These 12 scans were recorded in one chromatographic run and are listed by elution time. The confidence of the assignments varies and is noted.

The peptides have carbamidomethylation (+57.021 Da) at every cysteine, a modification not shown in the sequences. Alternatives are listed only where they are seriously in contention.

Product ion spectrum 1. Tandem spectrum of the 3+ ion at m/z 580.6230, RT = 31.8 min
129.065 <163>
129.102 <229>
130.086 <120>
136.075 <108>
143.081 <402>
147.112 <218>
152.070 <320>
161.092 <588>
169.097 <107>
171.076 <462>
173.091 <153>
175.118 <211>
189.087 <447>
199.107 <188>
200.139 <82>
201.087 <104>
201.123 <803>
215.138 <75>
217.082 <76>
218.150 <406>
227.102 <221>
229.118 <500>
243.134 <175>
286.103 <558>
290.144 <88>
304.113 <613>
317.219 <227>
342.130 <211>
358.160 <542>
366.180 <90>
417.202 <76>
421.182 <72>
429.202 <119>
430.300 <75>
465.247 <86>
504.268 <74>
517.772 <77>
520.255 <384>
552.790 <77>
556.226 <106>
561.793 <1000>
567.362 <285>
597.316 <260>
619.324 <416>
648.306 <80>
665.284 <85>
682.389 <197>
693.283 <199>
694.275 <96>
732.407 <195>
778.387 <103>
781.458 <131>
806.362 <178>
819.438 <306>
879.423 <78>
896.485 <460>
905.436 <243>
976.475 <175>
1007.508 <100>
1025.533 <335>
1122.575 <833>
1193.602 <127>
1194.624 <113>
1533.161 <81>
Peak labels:
129.10 y1-H2O
130.09 y1-NH3
147.11 y1
161.09 a2
169.10 int. AP
171.08 b2-H2O
173.09 int. EA-CO
189.09 b2
199.11 int. PE-CO
200.14 y2-H2O
201.09 int. EA
201.12 y2-NH3
215.14 int. LE-CO
217.08 int. TD
218.15 y2
227.10 int. PE
229.12 int. DL
243.13 int. LE
286.10 b3-H2O
304.11 b3
317.22 y3
342.13 int. PED
358.16 int. DLE
366.18 int. DHL
417.20 b4
430.30 y4
465.25 int. VDHL
504.27 y9-H2O++
552.79 y10-H2O++
556.23 int. PEDVD
561.79 y10++
567.36 y5
597.32 y11++
682.39 y6
693.28 int. PEDVDH
781.46 y7
896.49 y8
1007.51 y9-H2O
1025.53 y9
1122.58 y10
1193.60 y11
Plausible peptides:
#1 STDLEAPEDVDHLVAK picked at isotope +1 - secure, 99%
Theoretical neutral mass: 1737.8421 Da
Share of listed intensity explained: 74%
Bond coverage: 14 of 15
Protein: Radical SAM domain protein (HMP0721_1723, E6MI18)
Protein's organism: Pseudoramibacter alactolyticus

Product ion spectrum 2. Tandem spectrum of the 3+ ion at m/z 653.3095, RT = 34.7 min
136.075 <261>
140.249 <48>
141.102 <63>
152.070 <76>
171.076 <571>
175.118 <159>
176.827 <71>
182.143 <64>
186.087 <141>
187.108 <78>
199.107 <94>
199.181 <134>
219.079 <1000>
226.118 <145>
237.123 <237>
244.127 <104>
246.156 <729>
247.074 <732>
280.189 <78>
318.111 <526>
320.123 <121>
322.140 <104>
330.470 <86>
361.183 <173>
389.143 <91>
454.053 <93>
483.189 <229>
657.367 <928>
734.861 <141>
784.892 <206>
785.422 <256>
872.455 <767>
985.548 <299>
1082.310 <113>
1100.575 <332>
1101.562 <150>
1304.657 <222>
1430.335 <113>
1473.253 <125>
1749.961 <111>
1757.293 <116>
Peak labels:
136.08 immonium Y
175.12 y1
219.08 a2
226.12 int. QP
244.13 int. KD
246.16 y2
247.07 b2
318.11 b3
320.12 int. GFD
322.14 int. TYG
361.18 y3
389.14 b4
483.19 int. YGFD
657.37 y6
784.89 y14++
785.42 y7
872.46 y8
985.55 y9
1100.58 y10
1304.66 y12
Plausible peptides:
#1 DMAATYGFDISQPAKDAR picked at isotope +1 - secure, 99%
Theoretical neutral mass: 1955.9047 Da
Share of listed intensity explained: 73%
Bond coverage: 12 of 17
Protein: Formate acetyltransferase (pflB, E6MHQ6)
Protein's organism: Pseudoramibacter alactolyticus

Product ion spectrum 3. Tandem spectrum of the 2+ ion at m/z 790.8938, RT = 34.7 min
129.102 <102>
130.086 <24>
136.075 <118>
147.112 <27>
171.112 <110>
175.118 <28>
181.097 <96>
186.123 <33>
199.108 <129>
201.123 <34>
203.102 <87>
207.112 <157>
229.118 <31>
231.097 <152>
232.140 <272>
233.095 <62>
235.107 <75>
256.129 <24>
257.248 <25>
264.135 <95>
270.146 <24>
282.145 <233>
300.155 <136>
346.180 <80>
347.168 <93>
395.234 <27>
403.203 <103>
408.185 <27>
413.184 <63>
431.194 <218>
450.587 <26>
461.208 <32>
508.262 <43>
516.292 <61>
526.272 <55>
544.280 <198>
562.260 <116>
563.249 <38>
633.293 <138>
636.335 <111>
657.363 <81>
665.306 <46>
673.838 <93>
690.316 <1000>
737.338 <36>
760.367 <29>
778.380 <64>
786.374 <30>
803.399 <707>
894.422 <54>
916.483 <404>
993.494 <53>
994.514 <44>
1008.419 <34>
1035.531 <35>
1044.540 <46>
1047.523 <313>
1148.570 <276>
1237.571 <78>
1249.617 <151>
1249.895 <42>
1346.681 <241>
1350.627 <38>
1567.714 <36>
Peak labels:
136.08 immonium Y
171.11 int. IG
175.12 y1
181.10 int. PT-H2O
199.11 int. PT
203.10 int. TT
207.11 a2
232.14 y2
233.10 int. TM
235.11 b2
270.15 int. APT
282.15 int. PTT-H2O
300.16 int. PTT
346.18 int. TML
347.17 y3
431.19 int. PTTM
461.21 y4
544.28 int. PTTML
562.26 y5
633.29 y6
657.36 int. PTTMLI
673.84 y13++
690.32 y7
760.37 b7-H2O
778.38 b7
786.37 y8-NH3
803.40 y8
916.48 y9
1047.52 y10
1148.57 y11
1249.62 y12
1346.68 y13
Plausible peptides:
#1 YAPTTMLIGATNN(+0.98)GR - probable, 95%
Theoretical neutral mass: 1579.7664 Da
Share of listed intensity explained: 78%
Bond coverage: 13 of 14
Protein: Electron transfer flavoprotein FAD-binding domain protein (etfA, E6MI07)
Protein's organism: Pseudoramibacter alactolyticus

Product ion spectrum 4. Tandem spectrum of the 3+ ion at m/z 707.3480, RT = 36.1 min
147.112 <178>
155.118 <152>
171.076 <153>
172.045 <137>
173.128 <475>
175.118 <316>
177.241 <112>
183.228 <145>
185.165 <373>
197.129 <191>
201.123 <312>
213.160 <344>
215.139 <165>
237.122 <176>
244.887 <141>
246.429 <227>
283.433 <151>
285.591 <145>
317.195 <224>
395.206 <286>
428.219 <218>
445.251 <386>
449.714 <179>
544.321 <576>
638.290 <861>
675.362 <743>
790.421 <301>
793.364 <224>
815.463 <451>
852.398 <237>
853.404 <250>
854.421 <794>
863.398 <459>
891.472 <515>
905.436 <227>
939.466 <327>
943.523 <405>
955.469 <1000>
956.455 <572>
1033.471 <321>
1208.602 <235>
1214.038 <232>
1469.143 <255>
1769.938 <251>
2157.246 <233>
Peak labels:
173.13 a2
175.12 y1
197.13 int. IT-H2O
201.12 b2
215.14 int. IT
317.20 y3
395.21 b4
428.22 y4-NH3
445.25 y4
544.32 y5
638.29 b6
790.42 y7-CH4SO
854.42 y7
863.40 b9
891.47 y8-CH4SO
955.47 y8
1033.47 b11-H2O
Plausible peptides:
#1 SIGHQDPGATSITYM(+15.99)VQAAR picked at isotope +1 - secure, 99%
Theoretical neutral mass: 2118.0164 Da
Share of listed intensity explained: 50%
Bond coverage: 10 of 19
Protein: phosphoenolpyruvate--glycerone phosphotransferase (dhaL, E6MJW9)
Protein's organism: Pseudoramibacter alactolyticus

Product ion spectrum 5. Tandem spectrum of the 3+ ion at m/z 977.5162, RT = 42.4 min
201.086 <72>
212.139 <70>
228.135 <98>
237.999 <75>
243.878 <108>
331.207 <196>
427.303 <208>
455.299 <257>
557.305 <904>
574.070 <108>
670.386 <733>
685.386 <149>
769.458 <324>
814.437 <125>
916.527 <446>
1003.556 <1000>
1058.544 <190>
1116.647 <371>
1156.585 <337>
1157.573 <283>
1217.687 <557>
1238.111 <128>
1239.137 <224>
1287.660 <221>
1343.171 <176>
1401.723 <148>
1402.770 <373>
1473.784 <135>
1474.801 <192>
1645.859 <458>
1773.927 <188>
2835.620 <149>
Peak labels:
228.14 int. VQ
331.21 y3
427.30 a4
455.30 b4
557.31 y5
670.39 y6
685.39 b6
769.46 y7
814.44 b7
916.53 y8
1003.56 y9
1058.54 y20++
1116.65 y10
1156.59 b10
1217.69 y11
1238.11 y23++
1287.66 y24++
1343.17 y25-NH3++
1402.77 y13
1473.78 y14
1645.86 y16
1773.93 y17
Plausible peptides:
#1 KVQVTEENEVKGDAGQTLSFVLPEGVR picked at isotope +1 - secure, 99%
Theoretical neutral mass: 2928.5193 Da
Share of listed intensity explained: 84%
Bond coverage: 16 of 26
Protein: Cna protein B-type domain protein (HMP0721_0591, E6MF08)
Protein's organism: Pseudoramibacter alactolyticus

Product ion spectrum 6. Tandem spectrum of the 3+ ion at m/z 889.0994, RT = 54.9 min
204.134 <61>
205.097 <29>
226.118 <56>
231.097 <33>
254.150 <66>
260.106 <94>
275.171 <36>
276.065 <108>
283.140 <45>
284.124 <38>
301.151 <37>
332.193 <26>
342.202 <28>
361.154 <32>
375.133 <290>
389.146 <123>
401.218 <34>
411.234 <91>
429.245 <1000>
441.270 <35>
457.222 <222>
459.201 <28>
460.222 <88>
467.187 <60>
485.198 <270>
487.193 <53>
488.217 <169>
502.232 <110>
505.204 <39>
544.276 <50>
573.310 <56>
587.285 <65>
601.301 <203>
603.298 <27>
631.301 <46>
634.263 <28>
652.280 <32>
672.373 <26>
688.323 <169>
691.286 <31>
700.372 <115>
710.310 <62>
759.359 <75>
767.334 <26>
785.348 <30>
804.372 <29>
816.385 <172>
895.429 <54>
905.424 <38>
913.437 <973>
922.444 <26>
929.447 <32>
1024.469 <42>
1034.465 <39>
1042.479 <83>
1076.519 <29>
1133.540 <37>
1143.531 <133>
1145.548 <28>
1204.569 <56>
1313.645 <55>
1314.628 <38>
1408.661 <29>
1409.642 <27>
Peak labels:
204.13 y2
205.10 int. GF
226.12 int. PGA
231.10 int. TE
260.11 b2
275.17 y3
276.07 int. CD
283.14 int. PGAG
284.12 int. EPG
332.19 y4
342.20 int. DIL
375.13 b3
389.15 int. CDI
429.25 y5
441.27 int. DILV
457.22 y11++
460.22 a4
485.20 int. PGAGSD
488.22 b4
502.23 int. CDIL
544.28 y6
573.31 a5
601.30 b5
631.30 y7
672.37 a6
688.32 y8
700.37 b6
759.36 y9
816.39 y10
895.43 y11-H2O
913.44 y11
929.45 b9
1024.47 y12-H2O
1042.48 y12
1076.52 b10
1133.54 b11
1143.53 y13
1204.57 b12
1313.65 y15
1408.66 b14
Plausible peptides:
#1 VCDILVN(+0.98)GGFGAFGLTEPGAGSDPGAGK picked at isotope +1 - probable, 90%
Theoretical neutral mass: 2663.2537 Da
Share of listed intensity explained: 85%
Bond coverage: 23 of 27
Protein: Acyl-CoA dehydrogenase, C-terminal domain protein (HMP0721_1528, E6MHP3)
Protein's organism: Pseudoramibacter alactolyticus

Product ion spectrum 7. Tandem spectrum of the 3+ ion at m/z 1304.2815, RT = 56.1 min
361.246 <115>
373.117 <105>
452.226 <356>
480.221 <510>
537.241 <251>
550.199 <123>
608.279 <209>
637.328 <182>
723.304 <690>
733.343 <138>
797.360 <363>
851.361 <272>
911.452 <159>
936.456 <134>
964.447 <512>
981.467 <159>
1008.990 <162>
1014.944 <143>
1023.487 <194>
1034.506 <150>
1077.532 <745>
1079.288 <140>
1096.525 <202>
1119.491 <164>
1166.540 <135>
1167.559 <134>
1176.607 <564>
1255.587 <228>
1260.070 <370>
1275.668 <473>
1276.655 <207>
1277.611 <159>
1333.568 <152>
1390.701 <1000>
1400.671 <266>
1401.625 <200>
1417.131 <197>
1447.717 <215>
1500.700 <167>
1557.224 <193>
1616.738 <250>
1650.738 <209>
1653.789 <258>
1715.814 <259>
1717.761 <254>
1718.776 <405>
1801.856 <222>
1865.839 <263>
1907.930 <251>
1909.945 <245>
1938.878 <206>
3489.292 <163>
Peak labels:
361.25 y3
452.23 a5
480.22 b5
537.24 b6
550.20 int. ICEM(+15.99)
608.28 b7
637.33 y5
723.30 b8
797.36 y6
851.36 b9
936.46 a10
964.45 b10
981.47 y8
1077.53 b11
1096.53 b21++
1166.54 y10
1176.61 b12
1260.07 y22++
1275.67 b13
1390.70 b14
1400.67 y12
1447.72 b15
1616.74 y14
1653.79 y15-CH4SO
1717.76 y15
1718.78 y15 isotope
1907.93 b19
Plausible peptides:
#1 AAAEHGADQLIVVDGPEYAHFTTDAYANAICEM(+15.99)LTK picked at isotope +2 - uncertain, 50%
#2 AAAEHGADQLIVVDGPEYAHFTTDAYAN(+0.98)AICEM(+15.99)LTK picked at isotope +1 - uncertain, 50%
Protein: Electron transfer flavoprotein FAD-binding domain protein (etfA, E6MI07)
Protein's organism: Pseudoramibacter alactolyticus

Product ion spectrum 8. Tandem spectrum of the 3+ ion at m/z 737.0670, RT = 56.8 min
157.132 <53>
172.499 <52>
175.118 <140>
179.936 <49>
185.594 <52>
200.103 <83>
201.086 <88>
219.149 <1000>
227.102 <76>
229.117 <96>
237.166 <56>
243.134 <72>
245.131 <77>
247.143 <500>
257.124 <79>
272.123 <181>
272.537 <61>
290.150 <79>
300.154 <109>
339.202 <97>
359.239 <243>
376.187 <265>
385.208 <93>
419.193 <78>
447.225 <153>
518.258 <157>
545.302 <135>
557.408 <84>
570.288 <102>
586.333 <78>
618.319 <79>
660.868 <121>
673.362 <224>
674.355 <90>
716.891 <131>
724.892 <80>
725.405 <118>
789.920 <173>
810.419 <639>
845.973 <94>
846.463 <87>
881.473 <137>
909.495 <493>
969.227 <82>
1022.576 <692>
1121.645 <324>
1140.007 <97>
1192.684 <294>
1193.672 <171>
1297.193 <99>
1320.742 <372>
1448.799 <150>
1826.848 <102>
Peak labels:
175.12 y1
200.10 int. QA
201.09 int. EA
219.15 a2
229.12 int. VE
243.13 int. IE
247.14 b2
257.12 int. QGA
272.12 int. EAA
300.15 int. VEA
359.24 y3
376.19 b3
385.21 int. EAAI
447.23 b4
518.26 b5
545.30 y5
660.87 y13++
673.36 y6
724.89 y14++
810.42 y7
845.97 y16++
881.47 y17++
909.50 y8
1022.58 y9
1121.65 y10
1192.68 y11
1320.74 y13
1448.80 y14
Plausible peptides:
#1 FVEAAIEQGAAVIVHQADLAR picked at isotope +1 - secure, 99%
Theoretical neutral mass: 2207.1699 Da
Share of listed intensity explained: 76%
Bond coverage: 15 of 20
Protein: UDP-N-acetylmuramyl-tripeptide synthetase (murE, E6MGL1)
Protein's organism: Pseudoramibacter alactolyticus

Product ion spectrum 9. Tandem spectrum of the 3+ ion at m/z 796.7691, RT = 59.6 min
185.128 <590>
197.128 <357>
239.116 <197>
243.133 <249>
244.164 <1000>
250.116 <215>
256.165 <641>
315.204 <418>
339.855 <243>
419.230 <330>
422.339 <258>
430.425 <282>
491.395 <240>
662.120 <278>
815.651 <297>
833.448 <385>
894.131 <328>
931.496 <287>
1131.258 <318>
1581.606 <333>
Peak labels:
185.13 b2
239.12 int. TH
243.13 int. EI
244.16 y2
256.17 b3
315.20 y3
419.23 b4
833.45 y7
Plausible peptides:
#1 ALAYITKEDVVTHLFEEIAPK picked at isotope +1 - probable, 90%
Theoretical neutral mass: 2386.2784 Da
Share of listed intensity explained: 53%
Bond coverage: 6 of 20
Protein: Large ribosomal subunit protein bL17 (rplQ, E6MHJ6)
Protein's organism: Pseudoramibacter alactolyticus

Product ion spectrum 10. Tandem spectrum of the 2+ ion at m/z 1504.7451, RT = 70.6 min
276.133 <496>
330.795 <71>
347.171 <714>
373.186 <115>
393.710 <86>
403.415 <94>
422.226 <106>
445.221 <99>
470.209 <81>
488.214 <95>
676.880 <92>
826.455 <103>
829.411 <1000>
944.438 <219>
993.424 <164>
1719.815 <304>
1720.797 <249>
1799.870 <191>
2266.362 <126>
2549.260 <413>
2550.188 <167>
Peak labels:
276.13 b2
347.17 b3
373.19 int. PGFA
422.23 y4
488.21 int. PGFAD
829.41 y7
944.44 y8
Plausible peptides:
#1 FQAIPGFADYVQDNTGLILDPYFSSTK picked at isotope +1 - uncertain, 40%
#2 FQAIPGFADYVQDN(+0.98)TGLILDPYFSSTK - outside chance, 15%
#3 something unlisted - uncertain, 45%

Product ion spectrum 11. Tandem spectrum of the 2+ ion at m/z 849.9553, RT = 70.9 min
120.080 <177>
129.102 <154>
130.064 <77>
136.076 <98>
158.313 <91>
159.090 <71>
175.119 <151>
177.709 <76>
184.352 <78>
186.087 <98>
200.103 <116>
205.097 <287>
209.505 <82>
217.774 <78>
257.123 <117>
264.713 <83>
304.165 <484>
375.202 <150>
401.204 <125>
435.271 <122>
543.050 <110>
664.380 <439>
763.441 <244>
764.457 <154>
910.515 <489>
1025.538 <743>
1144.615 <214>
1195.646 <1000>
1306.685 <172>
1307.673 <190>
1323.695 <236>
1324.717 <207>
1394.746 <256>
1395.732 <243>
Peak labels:
120.08 immonium F
175.12 y1
186.09 int. QG
200.10 int. AQ
205.10 b2
257.12 int. AQG
304.17 b3
375.20 b4
435.27 y3
664.38 y6
763.44 y7
910.52 y8
1025.54 y9
1195.65 y11
1306.69 y12-NH3
1323.70 y12
1394.75 y13
Plausible peptides:
#1 FGVAQGIDFVAASFIR picked at isotope +1 - secure, 99%
Theoretical neutral mass: 1696.8937 Da
Share of listed intensity explained: 71%
Bond coverage: 10 of 15
Protein: Pyruvate kinase (pyk, E6MFV3)
Protein's organism: Pseudoramibacter alactolyticus

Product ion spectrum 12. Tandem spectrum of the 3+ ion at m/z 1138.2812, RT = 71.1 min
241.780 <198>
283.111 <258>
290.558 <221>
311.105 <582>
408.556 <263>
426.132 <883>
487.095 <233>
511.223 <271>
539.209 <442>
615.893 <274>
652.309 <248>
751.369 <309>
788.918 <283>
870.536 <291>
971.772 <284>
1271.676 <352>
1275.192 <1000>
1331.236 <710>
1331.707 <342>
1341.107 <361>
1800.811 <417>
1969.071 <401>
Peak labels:
283.11 a2
311.11 b2
426.13 b3
511.22 a4
539.21 b4
652.31 b5
751.37 b6
870.54 y7
1331.24 y27++
Plausible peptides:
#1 M(+15.99)YDIIVIGGGPAGLAAAVEAQKEGVDNILILER picked at isotope +1 - uncertain, 55%
#2 something unlisted - uncertain, 45%

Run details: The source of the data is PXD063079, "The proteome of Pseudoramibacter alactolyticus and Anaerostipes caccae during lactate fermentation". Organisms in this study: Anaerostipes caccae and Pseudoramibacter alactolyticus. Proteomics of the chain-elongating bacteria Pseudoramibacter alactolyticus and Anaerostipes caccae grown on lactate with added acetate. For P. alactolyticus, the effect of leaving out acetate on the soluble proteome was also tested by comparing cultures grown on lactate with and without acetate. Experimental condition: material: cells; time: mid-exponential phase. The proteins underwent trypsin digestion. The mass spectrometer used was Q Exactive, with HCD as the fragmentation method.